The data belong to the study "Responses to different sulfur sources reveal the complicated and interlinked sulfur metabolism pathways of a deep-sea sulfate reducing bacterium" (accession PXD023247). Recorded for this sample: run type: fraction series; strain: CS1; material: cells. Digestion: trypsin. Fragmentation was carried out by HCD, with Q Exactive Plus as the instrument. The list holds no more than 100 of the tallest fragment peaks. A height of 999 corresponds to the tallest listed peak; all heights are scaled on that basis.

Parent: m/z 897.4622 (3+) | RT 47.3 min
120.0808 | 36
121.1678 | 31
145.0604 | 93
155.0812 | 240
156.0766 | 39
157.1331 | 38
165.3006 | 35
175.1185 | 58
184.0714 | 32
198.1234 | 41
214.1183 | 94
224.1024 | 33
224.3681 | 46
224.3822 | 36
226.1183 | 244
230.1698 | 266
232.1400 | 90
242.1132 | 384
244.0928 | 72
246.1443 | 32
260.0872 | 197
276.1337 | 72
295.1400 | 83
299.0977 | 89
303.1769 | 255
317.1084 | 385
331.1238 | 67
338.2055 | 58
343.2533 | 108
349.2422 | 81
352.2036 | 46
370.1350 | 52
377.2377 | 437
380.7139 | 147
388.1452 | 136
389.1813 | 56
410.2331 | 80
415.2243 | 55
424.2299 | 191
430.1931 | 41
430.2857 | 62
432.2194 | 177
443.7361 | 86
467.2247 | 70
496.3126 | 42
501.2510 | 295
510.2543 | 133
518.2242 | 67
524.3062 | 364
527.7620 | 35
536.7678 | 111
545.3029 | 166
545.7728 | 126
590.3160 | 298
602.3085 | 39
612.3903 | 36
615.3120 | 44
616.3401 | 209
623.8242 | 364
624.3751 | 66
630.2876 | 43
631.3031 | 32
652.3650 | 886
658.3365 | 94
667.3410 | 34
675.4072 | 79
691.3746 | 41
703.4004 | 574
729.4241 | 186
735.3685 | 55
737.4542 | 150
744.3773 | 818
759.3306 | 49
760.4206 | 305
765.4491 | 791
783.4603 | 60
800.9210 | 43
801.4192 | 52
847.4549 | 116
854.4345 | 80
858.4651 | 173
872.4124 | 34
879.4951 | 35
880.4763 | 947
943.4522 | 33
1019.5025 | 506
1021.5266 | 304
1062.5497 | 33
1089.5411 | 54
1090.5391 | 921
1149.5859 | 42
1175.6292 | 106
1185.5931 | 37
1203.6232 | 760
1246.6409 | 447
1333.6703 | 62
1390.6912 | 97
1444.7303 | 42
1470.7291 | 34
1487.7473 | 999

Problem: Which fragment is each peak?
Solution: 145.0604: int GS, 155.0812: int PG, 175.1185: y(1), 198.1234: int PQ-CO, 224.1024: int PGS-H2O, 226.1183: int PQ, 230.1698: tag ion, 232.1400: y(2), 242.1132: int PGS, 244.0928: int GDA, 260.0872: int SGD, 303.1769: y(3), 317.1084: int GSGD, 331.1238: int SGDA, 343.2533: b(1), 389.1813: int PQY, 430.2857: b(2), 432.2194: y(4), 467.2247: int PGSPQ, 518.2242: int PQYE, 545.3029: y(5), 590.3160: b(3), 615.3120: y(11)-NH3^2, 616.3401: y(6), 623.8242: y(11)^2, 630.2876: int PGSPQY, 631.3031: int PQYEL, 658.3365: y(12)-H2O^2, 667.3410: y(12)^2, 675.4072: a(4), 703.4004: b(4), 729.4241: y(7), 735.3685: y(14)-H2O^2, 744.3773: y(14)^2, 760.4206: b(5), 800.9210: y(15)^2, 801.4192: y(15)^2 13C, 847.4549: b(6), 858.4651: y(8), 1019.5025: b(8), 1021.5266: y(9), 1062.5497: a(9), 1090.5391: b(9), 1149.5859: y(10), 1175.6292: a(10), 1203.6232: b(10), 1246.6409: y(11), 1333.6703: y(12), 1390.6912: y(13), 1444.7303: b(13), 1470.7291: y(14)-NH3, 1487.7473: y(14)

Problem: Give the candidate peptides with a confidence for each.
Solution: [TMT6plex]-ISC[Carbamidomethyl]IGSGDALPGSPQYELALEAGR (0.99)

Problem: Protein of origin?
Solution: TIGR00725 family protein (E8L03_03845, A0ABX6NEU0), residues 6 to 29; number of other genes with the same peptide: 1.

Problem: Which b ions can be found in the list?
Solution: b1, b2, b3, b4, b5, b6, b8, b9, b10 and b13.